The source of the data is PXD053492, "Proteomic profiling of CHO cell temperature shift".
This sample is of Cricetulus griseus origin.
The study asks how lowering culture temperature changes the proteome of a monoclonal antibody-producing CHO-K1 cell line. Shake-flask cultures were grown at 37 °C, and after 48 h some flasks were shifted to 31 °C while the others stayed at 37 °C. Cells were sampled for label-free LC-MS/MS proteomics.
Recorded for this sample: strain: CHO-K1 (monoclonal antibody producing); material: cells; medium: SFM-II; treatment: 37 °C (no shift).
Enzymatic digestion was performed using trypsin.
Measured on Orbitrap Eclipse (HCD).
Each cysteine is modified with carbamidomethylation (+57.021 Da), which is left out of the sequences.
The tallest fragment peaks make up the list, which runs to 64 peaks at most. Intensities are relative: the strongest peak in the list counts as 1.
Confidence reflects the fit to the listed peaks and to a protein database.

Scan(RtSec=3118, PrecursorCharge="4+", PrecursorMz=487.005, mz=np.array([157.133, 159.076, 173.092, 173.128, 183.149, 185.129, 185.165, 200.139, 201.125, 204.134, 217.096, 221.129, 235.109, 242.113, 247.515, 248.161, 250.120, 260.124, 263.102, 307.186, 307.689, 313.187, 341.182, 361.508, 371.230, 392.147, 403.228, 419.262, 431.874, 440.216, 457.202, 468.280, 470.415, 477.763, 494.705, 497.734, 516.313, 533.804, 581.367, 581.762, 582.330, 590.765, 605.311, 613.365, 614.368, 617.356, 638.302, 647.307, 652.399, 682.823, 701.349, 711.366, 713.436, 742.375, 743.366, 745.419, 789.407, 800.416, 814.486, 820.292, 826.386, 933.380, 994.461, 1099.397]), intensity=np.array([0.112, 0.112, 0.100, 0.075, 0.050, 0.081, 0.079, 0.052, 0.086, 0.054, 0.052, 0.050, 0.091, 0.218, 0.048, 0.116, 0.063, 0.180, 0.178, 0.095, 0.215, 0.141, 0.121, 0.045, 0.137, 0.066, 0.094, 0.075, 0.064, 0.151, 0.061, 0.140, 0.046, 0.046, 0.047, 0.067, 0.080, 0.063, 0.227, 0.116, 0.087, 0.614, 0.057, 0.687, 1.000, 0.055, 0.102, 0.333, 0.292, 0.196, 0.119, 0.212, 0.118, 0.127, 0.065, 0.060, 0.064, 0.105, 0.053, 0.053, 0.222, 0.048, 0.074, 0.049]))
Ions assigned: 590.77 y10(2+) | 647.31 y11(2+) | 652.40 b6 | 581.37 b5 | 682.82 y12(2+) | 440.22 y7(2+) | 468.28 b4 | 371.23 b3 | 742.38 y6 | 248.16 y2 | 581.76 y10-18(2+) | 638.30 y11-18(2+) | 994.46 y8 | 497.73 y8(2+) | 431.87 y11(3+) | 605.31 y5
Sequences that fit: {"KLEPLALGEDHHEDLTK": "99%"}
Formula: C85H137N23O29
Calculated mass: 1943.9953 Da
Matched intensity: 32%
Backbone bonds with an ion: 10 of 16
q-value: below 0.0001
Protein: Deoxyhypusine synthase (Dhps, G3HCV7)
Residues: 73-89
Order not shown by the fragments: K1-E3, G8-E9, E13-L15, T16-K17
Likely co-fragmented peptide: TGTVPLEVR, 2+, precursor 486.28. Ions: 159.08 b2 | 260.12 b3 | 403.23 y3 | 516.31 y4 | 613.37 y5